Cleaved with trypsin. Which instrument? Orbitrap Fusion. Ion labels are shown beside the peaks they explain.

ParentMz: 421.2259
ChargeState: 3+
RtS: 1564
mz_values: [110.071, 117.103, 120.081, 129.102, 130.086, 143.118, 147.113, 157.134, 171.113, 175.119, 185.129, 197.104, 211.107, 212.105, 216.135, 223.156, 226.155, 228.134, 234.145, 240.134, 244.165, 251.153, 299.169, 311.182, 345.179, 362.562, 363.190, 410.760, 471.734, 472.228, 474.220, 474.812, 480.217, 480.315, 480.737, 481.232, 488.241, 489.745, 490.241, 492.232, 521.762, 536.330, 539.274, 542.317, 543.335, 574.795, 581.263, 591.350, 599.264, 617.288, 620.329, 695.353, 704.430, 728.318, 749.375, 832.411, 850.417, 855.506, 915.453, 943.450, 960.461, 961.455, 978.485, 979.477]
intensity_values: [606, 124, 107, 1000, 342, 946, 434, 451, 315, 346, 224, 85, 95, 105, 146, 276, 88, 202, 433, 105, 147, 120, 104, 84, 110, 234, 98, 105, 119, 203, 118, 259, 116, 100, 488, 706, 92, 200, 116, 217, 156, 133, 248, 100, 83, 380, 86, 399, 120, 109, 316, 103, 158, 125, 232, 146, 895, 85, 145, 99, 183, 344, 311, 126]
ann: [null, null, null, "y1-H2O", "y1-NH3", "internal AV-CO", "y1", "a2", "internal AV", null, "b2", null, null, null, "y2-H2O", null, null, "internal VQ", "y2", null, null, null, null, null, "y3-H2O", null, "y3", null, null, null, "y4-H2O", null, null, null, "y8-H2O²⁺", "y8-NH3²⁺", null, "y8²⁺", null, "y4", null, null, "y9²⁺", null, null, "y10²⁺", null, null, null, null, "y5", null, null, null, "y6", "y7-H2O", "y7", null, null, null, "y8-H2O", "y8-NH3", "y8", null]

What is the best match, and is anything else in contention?
- IAVQTEKEESK (0.99)

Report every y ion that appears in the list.
y1, y2, y3, y4, y5, y6, y7, y8, y9 and y10.

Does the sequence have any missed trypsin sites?
Yes: after K7 (1 in all).

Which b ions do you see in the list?
b2.

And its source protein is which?
Inactive tyrosine-protein kinase PEAK1 (PEAK1, Q9H792), residues 428 to 438.